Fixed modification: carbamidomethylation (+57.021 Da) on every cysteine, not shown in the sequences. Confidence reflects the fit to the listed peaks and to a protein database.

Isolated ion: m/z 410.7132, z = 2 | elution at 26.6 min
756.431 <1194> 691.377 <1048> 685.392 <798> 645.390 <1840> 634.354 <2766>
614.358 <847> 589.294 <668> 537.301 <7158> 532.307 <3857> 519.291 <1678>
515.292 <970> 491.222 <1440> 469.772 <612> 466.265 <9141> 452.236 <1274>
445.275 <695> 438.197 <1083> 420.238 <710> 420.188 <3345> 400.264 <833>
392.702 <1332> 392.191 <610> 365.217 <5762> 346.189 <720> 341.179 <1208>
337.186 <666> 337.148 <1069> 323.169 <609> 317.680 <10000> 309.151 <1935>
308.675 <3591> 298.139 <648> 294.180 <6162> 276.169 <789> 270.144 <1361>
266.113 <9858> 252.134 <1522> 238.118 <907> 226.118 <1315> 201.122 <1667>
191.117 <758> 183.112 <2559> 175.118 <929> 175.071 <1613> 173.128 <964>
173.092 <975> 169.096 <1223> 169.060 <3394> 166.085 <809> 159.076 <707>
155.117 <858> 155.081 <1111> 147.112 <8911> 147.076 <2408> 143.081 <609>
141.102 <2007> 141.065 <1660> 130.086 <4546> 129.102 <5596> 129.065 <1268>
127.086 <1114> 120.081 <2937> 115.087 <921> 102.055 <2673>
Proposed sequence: EGPATAFK (confidence 99%)
Modified residues: none; Elemental formula: C37H57N9O12; Share of listed intensity explained: 71%; Cleavages seen: 7 of 7; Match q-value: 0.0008; Source protein: Purple acid phosphatase (Mp_7g10860, A0AAF6BY87); Position in protein: 389-396; Protein's organism: Marchantia polymorpha; Measured neutral mass: 819.412 Da; Stretches of unproven order: none
Assignments: y_1 147.112; y_2 294.180; y_3 365.217; y_4 466.265; y_5 537.301; y_6 634.354; y_6^2+ 317.680; y_7 691.377; y_7^2+ 346.189; y_1-H2O 129.102; y_1-NH3 130.086; y_2-H2O 276.169; y_5-H2O 519.291; y_6-H2O^2+ 308.675; y_7-H2O^2+ 337.186; b_2-H2O 169.060; b_3-H2O 266.113; b_4-H2O 337.148; b_5-H2O 438.197; a_1 102.055; a_2 159.076; int. GP-CO 127.086; int. PA-CO 141.102; int. GP 155.081; int. PA 169.096; int. AT 173.092; int. GPA 226.118; int. PAT-H2O 252.134; int. PAT 270.144; int. PATA 341.179; F immonium 120.081

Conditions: The sample under study is from Marchantia polymorpha. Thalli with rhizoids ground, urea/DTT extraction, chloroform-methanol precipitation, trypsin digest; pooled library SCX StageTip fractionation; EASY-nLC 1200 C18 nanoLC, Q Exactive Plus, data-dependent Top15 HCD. The sample: run type: fraction series; material: thallus with rhizoids; pooled conditions: Tak-1, Tak-2, Mpfer-1, Mpmri-1; extract: strong cation exchange fractionation; fraction: SCX fraction 5. The proteins had been digested by trypsin. MS instrument: Q Exactive Plus | fragmentation: HCD.